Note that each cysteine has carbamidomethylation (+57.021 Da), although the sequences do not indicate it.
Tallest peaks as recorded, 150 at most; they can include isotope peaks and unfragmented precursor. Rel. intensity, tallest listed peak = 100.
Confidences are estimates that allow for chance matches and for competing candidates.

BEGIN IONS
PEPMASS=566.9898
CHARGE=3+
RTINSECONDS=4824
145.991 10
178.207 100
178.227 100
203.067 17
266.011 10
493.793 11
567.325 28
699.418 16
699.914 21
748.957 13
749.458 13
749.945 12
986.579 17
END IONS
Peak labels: 986.579 y(7), 493.793 y(7)(2+), 699.418 y(11)(2+), 748.957 y(12)(2+) +V, 203.067 b(2) +SD, 699.914 y(11)(2+) M+1, 749.458 y(12)(2+) M+1
Possible sequences:
1) SDVNAIIHYLK[+114.0429]AIK, 45%
2) SDVNAIIHYLKAIK[+114.0429], 10%
3) something unlisted, 45%
Localization is not certain.
Neutral mass: 1697.948 Da

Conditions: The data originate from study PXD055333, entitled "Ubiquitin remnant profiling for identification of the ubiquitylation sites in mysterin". The sample derives from Homo sapiens. Conditions of this sample: strain: HEK293T; material: cells; genotype: mysterin RING finger and ATPase mutant (H4014N/K2426A/K2775A) overexpression; extract: K-ε-GG ubiquitin remnant peptide enrichment. Peptides were produced with trypsin as the protease. The spectra come from Orbitrap Fusion Lumos, and fragmentation was by HCD.